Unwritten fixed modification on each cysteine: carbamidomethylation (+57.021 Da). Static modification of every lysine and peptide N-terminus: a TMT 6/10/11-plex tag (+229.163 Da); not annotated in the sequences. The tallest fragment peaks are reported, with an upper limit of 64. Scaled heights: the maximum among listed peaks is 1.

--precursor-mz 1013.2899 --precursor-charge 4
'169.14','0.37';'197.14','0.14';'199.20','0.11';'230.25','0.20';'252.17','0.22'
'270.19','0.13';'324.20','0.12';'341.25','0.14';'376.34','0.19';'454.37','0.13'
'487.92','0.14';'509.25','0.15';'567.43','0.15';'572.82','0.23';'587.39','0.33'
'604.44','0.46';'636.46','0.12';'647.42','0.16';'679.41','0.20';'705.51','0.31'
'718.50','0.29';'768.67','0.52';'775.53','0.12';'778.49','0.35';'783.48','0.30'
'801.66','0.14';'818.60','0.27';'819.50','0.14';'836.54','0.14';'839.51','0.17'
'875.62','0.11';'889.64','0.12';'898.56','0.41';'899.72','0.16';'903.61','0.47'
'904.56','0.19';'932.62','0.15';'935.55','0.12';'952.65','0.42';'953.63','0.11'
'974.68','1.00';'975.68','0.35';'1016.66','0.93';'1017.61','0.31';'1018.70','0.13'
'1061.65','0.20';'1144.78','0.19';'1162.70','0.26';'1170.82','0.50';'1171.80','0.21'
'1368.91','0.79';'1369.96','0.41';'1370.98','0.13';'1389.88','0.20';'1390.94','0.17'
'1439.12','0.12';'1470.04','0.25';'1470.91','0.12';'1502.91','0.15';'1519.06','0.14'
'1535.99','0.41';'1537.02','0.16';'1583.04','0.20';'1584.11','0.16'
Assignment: AM(ox)QAAGQIPATALLPTM(ox)TPDGLAVTPTPVPVVGSQMTR, probability 90%
Elemental formula: C173[13C]4H298N45[15N]O55S3
Monoisotopic mass: 4049.1202 Da
Precursor error: +2.5 ppm
Cleavages seen: 12 of 37
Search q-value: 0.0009
Measured neutral mass: 4049.130 Da
Order not shown by the fragments: A1-A4, P9-L14, P15-T25, P28-V29, P30-V31, G33-R38
Annotation:
679.41 → y(6)
778.49 → y(7)
974.68 → y(9)
487.92 → y(9)++
1170.82 → y(11)
636.46 → y(12)++
1368.91 → y(13)
647.42 → b(4)
718.50 → b(5)
775.53 → b(6)
903.61 → b(7)
1016.66 → b(8)
1583.04 → b(14)
604.44 → y(5)-H2O
875.62 → a(7)
1470.04 → b(13) or y(14)
904.56 → b(7) iso1
975.68 → y(9) iso1
1017.61 → b(8) iso1
1171.80 → y(11) iso1
1369.96 → y(13) iso1
1584.11 → b(14) iso1

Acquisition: The analysed material came from Homo sapiens. Proteins were cut into peptides with trypsin. Peptides were fragmented with HCD and the spectra were recorded on Orbitrap Fusion. Fragment masses are of low resolution, good to about 0.5 m/z.